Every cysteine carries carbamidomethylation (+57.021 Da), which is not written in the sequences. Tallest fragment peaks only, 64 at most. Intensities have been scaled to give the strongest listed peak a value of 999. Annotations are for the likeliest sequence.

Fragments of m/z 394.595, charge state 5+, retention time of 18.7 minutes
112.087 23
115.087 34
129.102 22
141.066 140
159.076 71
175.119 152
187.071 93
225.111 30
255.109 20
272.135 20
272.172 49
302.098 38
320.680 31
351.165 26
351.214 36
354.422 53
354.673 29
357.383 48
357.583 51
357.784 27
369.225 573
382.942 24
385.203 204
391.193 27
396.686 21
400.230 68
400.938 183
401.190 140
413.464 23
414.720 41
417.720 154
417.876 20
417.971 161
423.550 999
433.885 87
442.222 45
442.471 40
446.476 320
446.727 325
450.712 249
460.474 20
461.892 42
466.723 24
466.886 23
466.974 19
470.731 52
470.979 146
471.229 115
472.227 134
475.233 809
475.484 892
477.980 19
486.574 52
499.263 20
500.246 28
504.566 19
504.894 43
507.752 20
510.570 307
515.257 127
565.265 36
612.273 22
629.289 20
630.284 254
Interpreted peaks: imm(R-17) = 112.087, a2 = 159.076, y1 = 175.119, b2 = 187.071, y2 = 272.172, b3 = 302.098, y5^2 = 320.680, b6^2 = 351.165, y3-18 = 351.214, y14^5 = 357.383, y14^5+i = 357.583, y14^5+2i = 357.784, y3 = 369.225, y6^2 = 385.203, parent-17^5 = 391.193, internal DRK = 400.230, y10^3 = 423.550, y11^3 = 461.892, internal DRVE = 500.246, internal DDRK = 515.257
Hits: {"ADDRKDDRVEERDPPR": 0.99}
Mods: none | Chemical formula: C78H129N29O31 | Calculated mass: 1967.9409 Da | Intensity explained: 34% | Backbone bonds with an ion: 9 of 15 | Protein match: Eukaryotic translation initiation factor 3 subunit A (EIF3A, Q14152) | Neutral mass: 1967.939 Da | Stretches of unproven order: A1-D2, R4-K5, D7-E10, R12-D13

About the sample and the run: Species sampled: Homo sapiens. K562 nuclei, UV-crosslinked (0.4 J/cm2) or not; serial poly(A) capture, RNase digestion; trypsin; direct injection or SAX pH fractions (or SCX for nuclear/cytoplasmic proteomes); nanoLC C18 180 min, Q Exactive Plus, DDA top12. Sample conditions: strain: K562; material: cytoplasmic fraction; extract: total protein; method: nanoLC-MS/MS Q Exactive Plus, data-dependent. Enzymatic digestion was performed using trypsin. Ions fragmented via HCD.